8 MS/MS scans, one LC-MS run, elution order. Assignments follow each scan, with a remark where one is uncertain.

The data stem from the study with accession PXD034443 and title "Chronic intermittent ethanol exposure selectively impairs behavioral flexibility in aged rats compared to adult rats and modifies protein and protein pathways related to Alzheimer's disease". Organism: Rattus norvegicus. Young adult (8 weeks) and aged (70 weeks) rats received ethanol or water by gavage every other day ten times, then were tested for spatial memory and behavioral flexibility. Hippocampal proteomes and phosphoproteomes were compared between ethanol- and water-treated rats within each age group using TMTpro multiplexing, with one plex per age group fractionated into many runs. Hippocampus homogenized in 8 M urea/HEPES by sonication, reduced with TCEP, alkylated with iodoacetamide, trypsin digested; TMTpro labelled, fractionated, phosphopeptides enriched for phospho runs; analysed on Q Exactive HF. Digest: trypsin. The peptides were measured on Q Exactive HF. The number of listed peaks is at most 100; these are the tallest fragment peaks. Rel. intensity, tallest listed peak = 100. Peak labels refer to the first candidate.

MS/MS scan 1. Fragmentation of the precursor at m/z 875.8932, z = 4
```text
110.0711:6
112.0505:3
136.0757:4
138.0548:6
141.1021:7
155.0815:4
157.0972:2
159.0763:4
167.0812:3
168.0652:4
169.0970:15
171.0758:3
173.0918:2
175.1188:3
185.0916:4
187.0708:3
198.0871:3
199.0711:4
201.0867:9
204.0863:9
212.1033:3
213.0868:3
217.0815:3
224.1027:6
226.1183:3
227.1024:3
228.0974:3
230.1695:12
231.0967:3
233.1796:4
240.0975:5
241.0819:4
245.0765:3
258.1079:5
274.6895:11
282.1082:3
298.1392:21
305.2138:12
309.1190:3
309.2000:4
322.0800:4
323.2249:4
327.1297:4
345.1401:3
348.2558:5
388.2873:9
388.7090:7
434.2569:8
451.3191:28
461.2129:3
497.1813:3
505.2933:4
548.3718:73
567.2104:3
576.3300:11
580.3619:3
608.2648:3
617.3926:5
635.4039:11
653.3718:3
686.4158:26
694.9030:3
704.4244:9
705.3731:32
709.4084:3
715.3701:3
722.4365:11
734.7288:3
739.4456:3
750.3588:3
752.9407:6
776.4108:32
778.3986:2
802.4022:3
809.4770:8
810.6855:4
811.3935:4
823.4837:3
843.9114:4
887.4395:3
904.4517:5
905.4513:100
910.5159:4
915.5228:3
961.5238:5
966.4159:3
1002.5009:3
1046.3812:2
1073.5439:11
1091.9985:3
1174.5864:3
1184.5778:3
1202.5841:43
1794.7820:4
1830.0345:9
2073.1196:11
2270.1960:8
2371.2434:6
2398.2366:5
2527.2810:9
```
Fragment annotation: y1 = 451.3191; y2 = 548.3718; y2^2 = 274.6895; y3 = 635.4039; y4 = 722.4365; y5 = 823.4837; y6 = 910.5159; b1 = 434.2569; b2 = 505.2933; b3 = 576.3300; b4 = 705.3731; b5 = 776.4108; b6 = 905.4513; b7 = 1002.5009; b8 = 1073.5439; b9 = 1202.5841; y3-H2O = 617.3926; y3-H2O^2 = 309.2000; y4-H2O = 704.4244; b6-H2O = 887.4395; b9-H2O = 1184.5778; a9 = 1174.5864; int. PA-CO = 141.1021; int. PG = 155.0815; int. PS-CO = 157.0972; int. SA = 159.0763; int. PS-H2O = 167.0812; int. PA = 169.0970; int. AE-CO = 173.0918; int. PS = 185.0916; int. EG = 187.0708; int. AE = 201.0867; int. ET-H2O = 213.0868; int. EP = 227.1024; int. ET = 231.0967; int. EGA-H2O = 240.0975; int. EGA = 258.1079; int. AEP = 298.1392; int. PGS(ph) = 322.0800; cleaved tag = 305.2138
Rank 1: (tmtpro)-EAAEAEPAEPGS(ph)PSAETEGAS(ph)ASSTSSPK(tmtpro) - long shot or (tmtpro)-EAAEAEPAEPGS(ph)PS(ph)AETEGASASSTSSPK(tmtpro) - long shot or (tmtpro)-EAAEAEPAEPGS(ph)PSAETEGASAS(ph)STSSPK(tmtpro) - long shot or (tmtpro)-EAAEAEPAEPGS(ph)PSAET(ph)EGASASSTSSPK(tmtpro) - long shot
The fragments leave the site open.
Neutral mass: 3499.544 Da

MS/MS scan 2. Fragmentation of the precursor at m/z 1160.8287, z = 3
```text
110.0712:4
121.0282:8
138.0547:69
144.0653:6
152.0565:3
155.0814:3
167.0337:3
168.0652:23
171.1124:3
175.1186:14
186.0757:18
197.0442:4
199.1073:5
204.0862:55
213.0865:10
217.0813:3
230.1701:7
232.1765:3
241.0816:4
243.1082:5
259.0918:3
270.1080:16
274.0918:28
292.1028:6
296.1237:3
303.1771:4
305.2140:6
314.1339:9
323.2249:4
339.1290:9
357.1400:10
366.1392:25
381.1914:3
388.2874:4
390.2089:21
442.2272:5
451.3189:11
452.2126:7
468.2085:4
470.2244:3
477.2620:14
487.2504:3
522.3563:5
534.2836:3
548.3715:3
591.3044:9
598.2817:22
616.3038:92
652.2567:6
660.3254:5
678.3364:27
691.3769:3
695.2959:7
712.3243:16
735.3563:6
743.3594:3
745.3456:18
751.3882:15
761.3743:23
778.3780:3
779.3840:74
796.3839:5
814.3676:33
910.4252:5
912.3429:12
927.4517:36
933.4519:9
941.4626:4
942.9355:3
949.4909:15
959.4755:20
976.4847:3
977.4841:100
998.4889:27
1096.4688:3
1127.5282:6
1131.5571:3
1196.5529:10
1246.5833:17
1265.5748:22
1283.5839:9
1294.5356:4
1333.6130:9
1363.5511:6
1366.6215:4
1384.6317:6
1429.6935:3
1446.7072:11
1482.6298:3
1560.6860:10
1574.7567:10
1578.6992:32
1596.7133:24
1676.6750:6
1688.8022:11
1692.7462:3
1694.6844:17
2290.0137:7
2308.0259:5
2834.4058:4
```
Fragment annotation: y1 = 175.1186; y2 = 303.1771; y3 = 390.2089; y5 = 616.3038; y6 = 745.3456; y7 = 912.3429; y9 = 1096.4688; b2 = 477.2620; b3 = 534.2836; b4 = 591.3044; b5 = 678.3364; b6 = 779.3840; b8 = 977.4841; b10 = 1131.5571; b11 = 1246.5833; b12 = 1333.6130; b13 = 1446.7072; b14 = 1574.7567; b15 = 1688.8022; y7-H3PO4 = 814.3676; y8-H3PO4 = 927.4517; y9-H3PO4 = 998.4889; y10-H3PO4 = 1127.5282; y11-H3PO4 = 1294.5356; y15-H3PO4 = 1694.6844; b5-H2O = 660.3254; b6-H2O = 761.3743; b8-H2O = 959.4755; a6 = 751.3882; a8 = 949.4909; int. PG = 155.0814; int. TP-CO = 171.1124; int. TP = 199.1073; int. PD = 213.0865; int. DT = 217.0813; int. QN = 243.1082; int. PGD = 270.1080; int. PDT-H2O = 296.1237; int. PDT = 314.1339; int. PGDS = 357.1400; int. PTPGD = 468.2085; int. PGDSL = 470.2244; int. PGDSLQ = 598.2817; cleaved tag = 305.2140
Rank 1: (tmtpro)-GDGGSTPTPGDSLQNPDTSS(ph)EALS(ph)EPESQR - likely or (tmtpro)-GDGGSTPTPGDSLQNPDTS(ph)SEALS(ph)EPESQR - long shot or (tmtpro)-GDGGSTPTPGDSLQNPDT(ph)SSEALS(ph)EPESQR - long shot
The fragments leave the site open.
Source protein: Mitoguardin 2 (Miga2, A6JTY1) | Taxon: Rattus norvegicus | Neutral mass: 3479.464 Da

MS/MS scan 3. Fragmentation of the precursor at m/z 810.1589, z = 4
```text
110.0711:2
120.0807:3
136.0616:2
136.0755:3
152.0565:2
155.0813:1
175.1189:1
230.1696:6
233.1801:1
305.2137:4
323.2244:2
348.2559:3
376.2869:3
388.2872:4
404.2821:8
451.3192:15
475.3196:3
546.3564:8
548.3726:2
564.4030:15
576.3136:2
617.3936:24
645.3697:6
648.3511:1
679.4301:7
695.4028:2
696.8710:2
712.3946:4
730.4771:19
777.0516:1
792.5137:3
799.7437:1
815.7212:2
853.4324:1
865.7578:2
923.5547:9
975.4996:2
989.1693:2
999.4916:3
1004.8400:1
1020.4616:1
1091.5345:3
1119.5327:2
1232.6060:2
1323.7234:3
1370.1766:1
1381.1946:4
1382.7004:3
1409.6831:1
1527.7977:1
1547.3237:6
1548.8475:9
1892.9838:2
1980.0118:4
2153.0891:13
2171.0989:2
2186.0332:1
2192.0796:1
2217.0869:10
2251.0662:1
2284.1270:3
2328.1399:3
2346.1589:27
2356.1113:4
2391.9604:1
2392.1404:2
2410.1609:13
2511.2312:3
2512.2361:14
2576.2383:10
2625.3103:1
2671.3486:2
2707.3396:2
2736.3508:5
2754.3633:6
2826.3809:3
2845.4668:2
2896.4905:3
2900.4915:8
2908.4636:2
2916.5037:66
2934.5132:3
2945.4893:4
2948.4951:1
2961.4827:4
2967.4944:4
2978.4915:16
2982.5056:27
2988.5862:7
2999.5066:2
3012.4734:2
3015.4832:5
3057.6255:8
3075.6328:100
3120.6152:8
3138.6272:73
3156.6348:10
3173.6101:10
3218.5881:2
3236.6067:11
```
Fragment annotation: y1 = 451.3192; y2 = 564.4030; y3 = 679.4301; y4 = 792.5137; y5 = 923.5547; y8 = 1323.7234; b1 = 404.2821; b2 = 475.3196; b3 = 546.3564; b4 = 617.3936; b5 = 730.4771; y9-H3PO4^2 = 696.8710; y10-H3PO4 = 1548.8475; y13-H3PO4 = 1892.9838; y14-H3PO4 = 1980.0118; y18-H3PO4 = 2410.1609; y22-H3PO4 = 2736.3508; b13-CH4SO = 1527.7977; b18-H3PO4 = 2217.0869; b18-CH4SO = 2251.0662; b21-H3PO4 = 2576.2383; a1 = 376.2869; cleaved tag = 305.2137
Rank 1: (tmtpro)-VAAALPGM(ox)ESTQDRS(ph)REDMIDIK(tmtpro) - very likely or (tmtpro)-VAAALPGM(ox)ES(ph)TQDRSREDMIDIK(tmtpro) - long shot
The fragments leave the site open.
Precursor error: -0.1 ppm | Neutral mass: 3236.606 Da

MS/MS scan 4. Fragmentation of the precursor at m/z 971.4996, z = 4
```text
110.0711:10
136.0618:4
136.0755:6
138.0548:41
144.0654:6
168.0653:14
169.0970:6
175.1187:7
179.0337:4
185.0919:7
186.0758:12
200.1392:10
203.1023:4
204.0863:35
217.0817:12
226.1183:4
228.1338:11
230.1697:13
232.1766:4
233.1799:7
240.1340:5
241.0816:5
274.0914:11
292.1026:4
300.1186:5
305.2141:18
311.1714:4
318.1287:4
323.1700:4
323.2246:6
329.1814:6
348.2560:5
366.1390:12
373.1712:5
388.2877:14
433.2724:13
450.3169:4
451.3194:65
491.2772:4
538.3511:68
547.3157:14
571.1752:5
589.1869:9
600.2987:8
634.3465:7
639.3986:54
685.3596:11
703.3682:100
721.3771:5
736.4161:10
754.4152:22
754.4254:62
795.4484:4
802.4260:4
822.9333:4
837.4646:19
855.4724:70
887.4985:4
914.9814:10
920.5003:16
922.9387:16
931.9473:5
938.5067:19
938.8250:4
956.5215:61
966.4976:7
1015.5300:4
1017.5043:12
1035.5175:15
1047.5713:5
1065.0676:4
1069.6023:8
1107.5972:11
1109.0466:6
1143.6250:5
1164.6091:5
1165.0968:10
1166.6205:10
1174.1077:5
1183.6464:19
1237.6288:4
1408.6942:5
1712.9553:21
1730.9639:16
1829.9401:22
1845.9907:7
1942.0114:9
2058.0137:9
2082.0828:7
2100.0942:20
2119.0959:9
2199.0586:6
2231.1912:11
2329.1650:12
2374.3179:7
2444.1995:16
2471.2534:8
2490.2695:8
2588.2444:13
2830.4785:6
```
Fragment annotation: y1 = 451.3194; y2 = 538.3511; y3 = 639.3986; y4 = 754.4254; y5 = 855.4724; y6 = 956.5215; y7 = 1069.6023; y8 = 1183.6464; b1 = 433.2724; b2 = 547.3157; b3 = 634.3465; b11^2 = 914.9814; y4-H2O = 736.4161; y5-H2O = 837.4646; y6-H2O = 938.5067; y8-NH3 = 1166.6205; b4-H3PO4 = 703.3682; b11-H3PO4 = 1730.9639; int. PS = 185.0919; int. LN-CO = 200.1392; int. TT = 203.1023; int. TD = 217.0817; int. LN = 228.1338; int. TTD-H2O = 300.1186; int. NLT-H2O = 311.1714; int. TTD = 318.1287; int. NLT = 329.1814; int. IDSG = 373.1712; cleaved tag = 305.2141
Rank 1: (tmtpro)-QNSS(ph)PPSSLNK(tmtpro)NNSAIDSGINLTTDTSK(tmtpro) - toss-up or (tmtpro)-QNSSPPS(ph)SLNK(tmtpro)NNSAIDSGINLTTDTSK(tmtpro) - long shot or (tmtpro)-QNSSPPSS(ph)LNK(tmtpro)NNSAIDSGINLTTDTSK(tmtpro) - long shot
The fragments leave the site open.
Source protein: Plasma membrane calcium-transporting ATPase 2 (Atp2b2, P11506) | Taxon: Rattus norvegicus | Neutral mass: 3881.969 Da

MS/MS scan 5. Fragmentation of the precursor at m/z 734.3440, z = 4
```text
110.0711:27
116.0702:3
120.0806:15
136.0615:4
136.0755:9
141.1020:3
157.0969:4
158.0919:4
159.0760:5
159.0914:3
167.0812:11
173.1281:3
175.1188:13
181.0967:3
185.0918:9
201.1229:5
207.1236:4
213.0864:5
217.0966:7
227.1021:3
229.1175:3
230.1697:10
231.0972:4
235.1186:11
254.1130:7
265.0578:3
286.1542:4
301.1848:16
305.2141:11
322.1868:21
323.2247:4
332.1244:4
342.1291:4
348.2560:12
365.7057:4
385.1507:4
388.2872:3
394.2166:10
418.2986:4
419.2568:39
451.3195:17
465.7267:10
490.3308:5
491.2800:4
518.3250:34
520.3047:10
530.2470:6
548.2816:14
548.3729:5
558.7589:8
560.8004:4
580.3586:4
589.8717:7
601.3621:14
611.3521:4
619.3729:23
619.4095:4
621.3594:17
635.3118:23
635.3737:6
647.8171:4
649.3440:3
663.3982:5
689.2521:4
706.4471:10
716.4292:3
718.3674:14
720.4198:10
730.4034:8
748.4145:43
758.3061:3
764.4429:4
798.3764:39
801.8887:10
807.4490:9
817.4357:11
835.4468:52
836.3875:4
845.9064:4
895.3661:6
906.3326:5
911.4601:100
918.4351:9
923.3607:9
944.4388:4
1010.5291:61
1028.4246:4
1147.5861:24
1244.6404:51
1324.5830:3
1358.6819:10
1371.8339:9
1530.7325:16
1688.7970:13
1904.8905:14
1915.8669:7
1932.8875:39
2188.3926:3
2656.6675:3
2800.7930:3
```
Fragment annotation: y1 = 175.1188; y2 = 322.1868; y4 = 548.2816; y5 = 635.3118; y6 = 798.3764; y7 = 911.4601; y8 = 1010.5291; y9 = 1147.5861; y10 = 1244.6404; y11 = 1358.6819; y13 = 1530.7325; y15 = 1688.7970; y16^2 = 918.4351; b1 = 419.2568; b2 = 518.3250; b3 = 619.3729; b4 = 748.4145; b5 = 835.4468; y1-NH3 = 158.0919; y15-NH3^2 = 836.3875; y17-H3PO4 = 1904.8905; b3-H2O = 601.3621; b4-H2O = 730.4034; b5-H2O = 817.4357; a2 = 490.3308; a4 = 720.4198; a5 = 807.4490; int. SP-CO = 157.0969; int. SA = 159.0760; int. SP-H2O = 167.0812; int. VT-CO = 173.1281; int. SP = 185.0918; int. VT = 201.1229; int. PH-CO = 207.1236; int. TE-H2O = 213.0864; int. PE = 227.1021; int. TE = 231.0972; int. PH = 235.1186; int. PS(ph) = 265.0578; imm. H = 110.0711; imm. F = 120.0806; imm. Y = 136.0755; cleaved tag = 305.2141
Rank 1: (tmtpro)-NVTESPS(ph)FSAGDNPHVLYSPEFR - very likely
Precursor error: -3.0 ppm | Neutral mass: 2933.347 Da

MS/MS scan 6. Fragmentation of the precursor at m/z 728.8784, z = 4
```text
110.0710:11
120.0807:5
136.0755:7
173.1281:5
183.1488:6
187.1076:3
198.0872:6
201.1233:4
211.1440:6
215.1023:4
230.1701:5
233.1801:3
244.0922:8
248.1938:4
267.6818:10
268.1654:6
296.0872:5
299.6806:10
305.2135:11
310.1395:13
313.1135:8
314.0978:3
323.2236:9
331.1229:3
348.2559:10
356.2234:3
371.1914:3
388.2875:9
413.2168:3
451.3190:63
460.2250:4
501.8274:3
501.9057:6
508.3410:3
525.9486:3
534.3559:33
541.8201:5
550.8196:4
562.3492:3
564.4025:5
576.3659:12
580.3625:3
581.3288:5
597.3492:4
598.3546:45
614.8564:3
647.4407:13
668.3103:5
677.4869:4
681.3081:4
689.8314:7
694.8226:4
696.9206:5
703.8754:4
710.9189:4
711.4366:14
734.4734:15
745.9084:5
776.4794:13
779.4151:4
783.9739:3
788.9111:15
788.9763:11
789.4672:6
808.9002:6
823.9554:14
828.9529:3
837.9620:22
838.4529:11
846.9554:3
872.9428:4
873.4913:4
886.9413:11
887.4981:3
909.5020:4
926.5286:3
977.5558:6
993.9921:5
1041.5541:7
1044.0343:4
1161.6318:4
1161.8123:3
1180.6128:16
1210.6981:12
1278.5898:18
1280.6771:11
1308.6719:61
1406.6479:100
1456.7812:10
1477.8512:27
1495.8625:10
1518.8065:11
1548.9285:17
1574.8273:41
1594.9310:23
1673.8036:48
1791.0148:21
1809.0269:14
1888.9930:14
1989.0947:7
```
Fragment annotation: y1 = 451.3190; y2 = 598.3546; y2^2 = 299.6806; y3 = 711.4366; y3^2 = 356.2234; y5 = 926.5286; y6 = 1041.5541; b7 = 1278.5898; b8^2 = 668.3103; b9 = 1406.6479; b10^3 = 501.9057; b11^2 = 808.9002; b12 = 1673.8036; b13^2 = 886.9413; b15^2 = 993.9921; y2-CH4SO = 534.3559; y2-NH3 = 581.3288; y2-CH4SO^2 = 267.6818; y3-CH4SO = 647.4407; y4-CH4SO = 734.4734; y5-NH3 = 909.5020; y6-CH4SO = 977.5558; b7-H3PO4 = 1180.6128; b9-H3PO4 = 1308.6719; b9-H2O^2 = 694.8226; b11-H3PO4 = 1518.8065; b15-H3PO4 = 1888.9930; int. SL-CO = 173.1281; int. PI-CO = 183.1488; int. VD-CO = 187.1076; int. SL = 201.1233; int. PI = 211.1440; int. VD = 215.1023; int. DQ = 244.0922; int. PIG = 268.1654; int. DQS-H2O = 313.1135; int. DQS = 331.1229; int. GVVD = 371.1914; cleaved tag = 305.2135
Rank 1: (tmtpro)-RVS(ph)RS(ph)LDGAPIGVVDQSLM(ox)K(tmtpro) - near certain
Precursor error: -1.5 ppm | Source protein: Erythrocyte membrane protein band 4.1-like 2 (Epb41l2, A0A0G2K162) | Taxon: Rattus norvegicus | Neutral mass: 2911.484 Da

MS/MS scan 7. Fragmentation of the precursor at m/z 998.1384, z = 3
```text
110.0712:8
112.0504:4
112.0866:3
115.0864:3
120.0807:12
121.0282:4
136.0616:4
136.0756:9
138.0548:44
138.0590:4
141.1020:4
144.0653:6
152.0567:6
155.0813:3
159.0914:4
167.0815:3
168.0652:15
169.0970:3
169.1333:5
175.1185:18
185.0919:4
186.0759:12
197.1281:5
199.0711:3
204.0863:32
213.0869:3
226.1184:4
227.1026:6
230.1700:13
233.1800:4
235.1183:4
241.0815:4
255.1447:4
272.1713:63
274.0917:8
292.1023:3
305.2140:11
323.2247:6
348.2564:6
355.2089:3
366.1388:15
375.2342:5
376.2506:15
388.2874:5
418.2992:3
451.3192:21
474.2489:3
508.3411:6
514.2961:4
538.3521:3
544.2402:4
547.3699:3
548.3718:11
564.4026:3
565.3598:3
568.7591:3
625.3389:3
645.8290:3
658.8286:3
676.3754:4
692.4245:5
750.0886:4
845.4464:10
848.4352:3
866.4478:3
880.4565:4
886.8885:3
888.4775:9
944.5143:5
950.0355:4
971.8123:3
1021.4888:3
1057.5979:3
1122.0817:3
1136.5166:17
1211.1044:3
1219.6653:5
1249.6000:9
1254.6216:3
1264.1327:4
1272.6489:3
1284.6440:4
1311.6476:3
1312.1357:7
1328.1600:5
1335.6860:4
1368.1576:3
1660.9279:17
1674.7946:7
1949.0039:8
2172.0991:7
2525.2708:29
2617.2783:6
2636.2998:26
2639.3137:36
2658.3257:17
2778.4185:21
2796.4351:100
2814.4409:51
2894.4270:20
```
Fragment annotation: y1 = 175.1185; y2 = 272.1713; b1 = 376.2506; b3 = 676.3754; b6 = 1021.4888; b7 = 1136.5166; b8 = 1249.6000; b14 = 1949.0039; y2-NH3 = 255.1447; y3-H3PO4 = 355.2089; y6-H3PO4 = 625.3389; b17-H3PO4 = 2172.0991; b18-H3PO4^2 = 1122.0817; b21-H3PO4^2 = 1312.1357; a1 = 348.2564; imm. R-NH3 = 112.0866; imm. Y = 136.0756; imm. W = 159.0914; cleaved tag = 305.2140
Rank 1: (tmtpro)-AWNTEDDLPVYLARPGS(ph)AAQT(ph)PR - likely or (tmtpro)-AWNTEDDLPVY(ph)LARPGSAAQT(ph)PR - long shot
The fragments leave the site open.
Source protein: Dihydropyrimidinase-related protein 1 (Crmp1, A0A8I6A2Y7) | Taxon: Rattus norvegicus | Neutral mass: 2991.393 Da

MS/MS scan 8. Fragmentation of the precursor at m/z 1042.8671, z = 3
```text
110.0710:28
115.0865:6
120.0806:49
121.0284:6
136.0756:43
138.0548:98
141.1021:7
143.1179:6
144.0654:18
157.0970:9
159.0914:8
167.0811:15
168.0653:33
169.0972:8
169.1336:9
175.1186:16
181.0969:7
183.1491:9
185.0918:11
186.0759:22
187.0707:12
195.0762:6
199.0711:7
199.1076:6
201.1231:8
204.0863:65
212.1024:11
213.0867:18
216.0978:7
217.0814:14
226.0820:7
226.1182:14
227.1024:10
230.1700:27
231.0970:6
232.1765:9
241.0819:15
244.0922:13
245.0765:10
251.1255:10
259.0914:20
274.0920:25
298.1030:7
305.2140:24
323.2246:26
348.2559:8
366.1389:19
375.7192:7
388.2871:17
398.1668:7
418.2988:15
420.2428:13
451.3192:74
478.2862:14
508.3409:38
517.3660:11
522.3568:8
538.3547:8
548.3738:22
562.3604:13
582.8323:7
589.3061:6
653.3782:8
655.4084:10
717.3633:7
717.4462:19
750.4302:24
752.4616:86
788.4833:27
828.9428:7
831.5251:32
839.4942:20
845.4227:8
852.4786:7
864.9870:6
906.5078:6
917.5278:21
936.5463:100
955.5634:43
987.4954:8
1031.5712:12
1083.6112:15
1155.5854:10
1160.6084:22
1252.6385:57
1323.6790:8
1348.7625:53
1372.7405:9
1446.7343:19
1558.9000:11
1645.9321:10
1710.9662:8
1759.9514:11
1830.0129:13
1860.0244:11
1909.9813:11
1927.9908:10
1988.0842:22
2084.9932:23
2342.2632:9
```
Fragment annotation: y1 = 451.3192; y2 = 508.3409; y3 = 655.4084; y4 = 752.4616; y5 = 839.4942; y6 = 936.5463; y7 = 1083.6112; y10 = 1372.7405; b2 = 562.3604; b7-H3PO4 = 955.5634; b7-H3PO4^2 = 478.2862; b11-H3PO4 = 1446.7343; b13-H3PO4^2 = 828.9428; int. PGA = 226.1182; imm. F = 120.0806; cleaved tag = 305.2140
Rank 1: (tmtpro)-TRPGAVS(ph)PLNS(ph)PLSTTFPSPFGK(tmtpro) - near certain
Precursor error: -1.7 ppm | Source protein: Triple functional domain protein (Trio, F1M0Z1) | Taxon: Rattus norvegicus | Neutral mass: 3125.579 Da